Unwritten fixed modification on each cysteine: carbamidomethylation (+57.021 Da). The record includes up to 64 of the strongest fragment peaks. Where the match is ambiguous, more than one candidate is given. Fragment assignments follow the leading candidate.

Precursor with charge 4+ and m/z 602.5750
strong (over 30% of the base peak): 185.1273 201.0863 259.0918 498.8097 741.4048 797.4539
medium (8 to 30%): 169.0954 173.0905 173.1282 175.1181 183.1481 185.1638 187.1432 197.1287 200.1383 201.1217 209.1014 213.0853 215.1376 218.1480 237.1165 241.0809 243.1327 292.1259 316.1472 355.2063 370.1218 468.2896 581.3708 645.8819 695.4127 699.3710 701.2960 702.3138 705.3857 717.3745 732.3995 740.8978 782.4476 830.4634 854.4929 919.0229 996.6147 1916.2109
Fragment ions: 218.15 y2 +AK, 355.21 y3 +H, 468.29 y4 +L, 581.37 y5 +L, 695.41 y6 +N, 782.45 y7 +S, 705.39 y12^2, 740.90 y13^2 +A, 797.45 y14^2 +I, 185.13 b2 +IA, 701.30 b6, 200.14 y2-H2O, 201.12 y2-NH3, 732.40 y13-NH3^2
Best hit: IAEEEELIAKEQELSNLLHAK
Confidence: confident, 99%
Mods: none; Chemical formula: C105H175N27O37; Intensity explained: 33%; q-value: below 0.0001; Order not shown by the fragments: I1-A2, K10-L14, A20-K21

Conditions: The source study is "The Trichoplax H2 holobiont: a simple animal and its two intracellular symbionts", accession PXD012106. The sample analysed here came from Trichoplax sp. H2. The sample: material: whole animals. enzyme=trypsin. Tandem mass spectra were obtained on Q Exactive by means of HCD fragmentation.